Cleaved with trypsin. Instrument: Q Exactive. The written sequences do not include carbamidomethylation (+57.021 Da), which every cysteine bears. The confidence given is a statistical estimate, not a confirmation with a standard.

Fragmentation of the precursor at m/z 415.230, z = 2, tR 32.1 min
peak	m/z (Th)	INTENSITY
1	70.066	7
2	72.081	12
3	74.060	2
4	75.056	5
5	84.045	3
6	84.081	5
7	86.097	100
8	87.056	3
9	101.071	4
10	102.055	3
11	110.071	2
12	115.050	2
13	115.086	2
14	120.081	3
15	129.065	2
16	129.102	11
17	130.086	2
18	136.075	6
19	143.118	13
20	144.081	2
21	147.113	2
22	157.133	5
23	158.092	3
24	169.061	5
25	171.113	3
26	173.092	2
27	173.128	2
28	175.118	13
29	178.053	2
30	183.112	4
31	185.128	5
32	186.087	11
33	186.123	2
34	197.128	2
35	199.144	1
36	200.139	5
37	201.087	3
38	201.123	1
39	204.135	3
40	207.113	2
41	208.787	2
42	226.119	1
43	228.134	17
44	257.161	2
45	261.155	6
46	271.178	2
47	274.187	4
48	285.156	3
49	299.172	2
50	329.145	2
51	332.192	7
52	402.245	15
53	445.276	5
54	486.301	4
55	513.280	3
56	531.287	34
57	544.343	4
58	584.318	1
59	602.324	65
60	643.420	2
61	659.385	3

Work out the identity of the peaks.
175.118 -> y1+ +R; 274.187 -> y2+ +V; 402.245 -> y3+ +Q; 531.287 -> y4+ +E; 602.324 -> y5+ +A; 115.050 -> b2+ +GG; 228.134 -> b3+ +L; 299.172 -> b4+ +A; 158.092 -> y1-NH3+; 257.161 -> y2-NH3+; 513.280 -> y4-H2O+; 584.318 -> y5-H2O+; 87.056 -> a2+; 200.139 -> a3+; 271.178 -> a4+; 143.118 -> int. GL-CO; 157.133 -> int. LA-CO; 171.113 -> int. GL; 173.092 -> int. AE-CO; 185.128 -> int. LA; 201.087 -> int. AE; 329.145 -> int. AEQ; 72.081 -> imm(V); 84.045 -> imm(E-H2O); 86.097 -> imm(L/I); 101.071 -> imm(Q); 102.055 -> imm(E)

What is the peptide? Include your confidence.
GGLAEQVR
Probability: 0.95
Alternatives: QVAEQVR, probability 0.05
The fragments do not clearly separate these candidates.